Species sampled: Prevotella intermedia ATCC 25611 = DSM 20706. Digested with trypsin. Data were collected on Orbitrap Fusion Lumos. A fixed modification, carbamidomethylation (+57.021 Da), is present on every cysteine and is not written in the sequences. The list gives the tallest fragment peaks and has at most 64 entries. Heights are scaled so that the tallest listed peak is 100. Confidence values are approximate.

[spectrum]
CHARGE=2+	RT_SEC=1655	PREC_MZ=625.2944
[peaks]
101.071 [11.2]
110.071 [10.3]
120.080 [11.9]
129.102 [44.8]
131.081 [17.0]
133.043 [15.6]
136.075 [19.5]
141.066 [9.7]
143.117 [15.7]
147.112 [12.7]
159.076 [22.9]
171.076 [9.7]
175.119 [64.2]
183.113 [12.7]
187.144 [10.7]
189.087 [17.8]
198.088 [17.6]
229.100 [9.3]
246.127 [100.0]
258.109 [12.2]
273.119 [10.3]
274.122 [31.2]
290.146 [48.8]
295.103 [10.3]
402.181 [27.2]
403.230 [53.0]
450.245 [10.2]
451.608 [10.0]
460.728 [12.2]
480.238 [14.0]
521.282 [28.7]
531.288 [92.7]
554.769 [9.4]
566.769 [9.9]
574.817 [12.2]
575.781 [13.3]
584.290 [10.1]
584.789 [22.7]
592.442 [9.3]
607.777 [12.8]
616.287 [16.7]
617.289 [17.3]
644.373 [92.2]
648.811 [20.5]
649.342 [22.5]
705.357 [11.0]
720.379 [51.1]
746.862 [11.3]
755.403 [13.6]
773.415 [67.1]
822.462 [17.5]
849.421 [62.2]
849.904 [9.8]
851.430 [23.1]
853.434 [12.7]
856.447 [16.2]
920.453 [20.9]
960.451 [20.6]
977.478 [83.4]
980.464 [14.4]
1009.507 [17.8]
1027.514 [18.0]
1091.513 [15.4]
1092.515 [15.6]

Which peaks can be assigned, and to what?
175.119,y1 +R
290.146,y2 +D
403.230,y3 +L
531.288,y4 +Q
644.373,y5 +L
773.415,y6 +E
920.453,y7 +M[Oxidation]
460.728,y7++
1091.513,y9 +GN
159.076,b2 +GT
960.451,b9
273.119,y2-NH3
755.403,y6-H2O
856.447,y7-CH4SO
1027.514,y9-CH4SO
141.066,b2-H2O
198.088,b3-H2O
131.081,a2
616.287,precursor-H2O++
101.071,Imm-Q
1092.515,y9 M+1

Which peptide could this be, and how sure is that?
{"GTGNM[Oxidation]ELQLDR": 0.99}

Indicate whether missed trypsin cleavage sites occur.
No.